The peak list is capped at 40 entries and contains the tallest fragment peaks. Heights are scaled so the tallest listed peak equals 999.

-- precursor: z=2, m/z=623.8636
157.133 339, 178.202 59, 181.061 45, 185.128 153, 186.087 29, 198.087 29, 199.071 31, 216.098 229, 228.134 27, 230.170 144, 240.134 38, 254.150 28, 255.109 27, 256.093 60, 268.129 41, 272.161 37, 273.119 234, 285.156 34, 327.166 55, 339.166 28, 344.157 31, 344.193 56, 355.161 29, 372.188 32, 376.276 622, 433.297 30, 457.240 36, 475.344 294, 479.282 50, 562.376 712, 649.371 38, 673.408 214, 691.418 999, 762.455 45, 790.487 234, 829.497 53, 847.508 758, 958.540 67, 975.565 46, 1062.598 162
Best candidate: AISQGVESVK(tmt) (0.99)
Mods: a TMT 6/10/11-plex tag on K10
Chemical formula: C51[13C]4H96N13[15N]O18
Mass error: -0.4 ppm
Share of listed intensity explained: 90%
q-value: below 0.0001
From protein: Mitochondrial import inner membrane translocase subunit TIM44 (Timm44, O35857)
Organism: Mus musculus
Assigned peaks: 376.276 y1, 475.344 y2, 562.376 y3, 691.418 y4, 790.487 y5, 847.508 y6, 975.565 y7, 1062.598 y8, 185.128 b2, 272.161 b3, 457.240 b5, 673.408 y4-18, 829.497 y6-18, 958.540 y7-17, 479.282 y7-18^2+, 254.150 b3-18, 157.133 a2, 186.087 int. QG, 198.087 int. SQ-18, 216.098 int. SQ, 255.109 int. SQG-18, 273.119 int. SQG, 285.156 int. QGV, 372.188 int. SQGV, 230.170 tag ion

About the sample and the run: The analysed material came from Mus musculus. Recorded for this sample: run type: fraction series; material: liver; genotype: Hlcs floxed; time: 24 h fasted; tmt mix: eGFP-injected control and iCre-injected Hlcs liver knockout; fraction: 24. The sample was digested using trypsin. MS2 spectra: HCD, acquired on Orbitrap Fusion Lumos.